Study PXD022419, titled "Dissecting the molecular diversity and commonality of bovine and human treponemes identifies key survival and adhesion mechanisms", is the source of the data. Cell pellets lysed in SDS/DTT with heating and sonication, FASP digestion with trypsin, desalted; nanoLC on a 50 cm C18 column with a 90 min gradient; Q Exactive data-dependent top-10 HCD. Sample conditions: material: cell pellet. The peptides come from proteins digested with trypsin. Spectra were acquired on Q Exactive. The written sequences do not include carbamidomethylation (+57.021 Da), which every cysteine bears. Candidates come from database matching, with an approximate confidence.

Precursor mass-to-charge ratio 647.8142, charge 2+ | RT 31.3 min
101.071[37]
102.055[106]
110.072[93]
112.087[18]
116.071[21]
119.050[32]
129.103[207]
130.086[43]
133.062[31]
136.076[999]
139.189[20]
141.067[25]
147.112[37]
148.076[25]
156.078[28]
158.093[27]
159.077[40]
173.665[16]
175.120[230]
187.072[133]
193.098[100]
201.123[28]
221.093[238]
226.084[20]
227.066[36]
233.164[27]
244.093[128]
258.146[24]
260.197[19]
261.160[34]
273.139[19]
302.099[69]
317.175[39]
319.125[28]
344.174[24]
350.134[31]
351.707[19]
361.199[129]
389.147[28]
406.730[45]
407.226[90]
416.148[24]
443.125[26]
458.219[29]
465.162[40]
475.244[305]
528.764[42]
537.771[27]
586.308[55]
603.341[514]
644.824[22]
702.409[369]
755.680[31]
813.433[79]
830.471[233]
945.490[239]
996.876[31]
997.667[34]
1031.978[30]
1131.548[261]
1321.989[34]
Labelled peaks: y1 +R at 175.120 | y2 +W at 361.199 | y3 +N at 475.244 | y4 +K at 603.341 | y5 +V at 702.409 | y5^2 at 351.707 | y6 +Q at 830.471 | y7 +D at 945.490 | y8^2 +E at 537.771 | y9 +G at 1131.548 | b2 +YG at 221.093 | b3 +E at 350.134 | b4 +D at 465.162 | y1-17 at 158.093 | y2-17 at 344.174 | y3-17 at 458.219 | y4-17 at 586.308 | y6-17 at 813.433 | y6-17^2 at 407.226 | y8-18^2 at 528.764 | a2 at 193.098 | internal GE-28 at 159.077 | internal GE at 187.072 | internal DQ at 244.093 | internal GED at 302.099 | imm(Q) at 101.071 | imm(E) at 102.055 | imm(R-17) at 112.087 | imm(Y) at 136.076
Plausible peptides:
1. YGEDQVKNWR - 99%
Mods: none
Formula: C57H83N17O18
Precursor mass error: +2.8 ppm
Backbone bonds with an ion: 9 of 9
Source protein: 2,3-bisphosphoglycerate-dependent phosphoglycerate mutase (gpmA, A0A0B7GTS8)
Residues: 104-113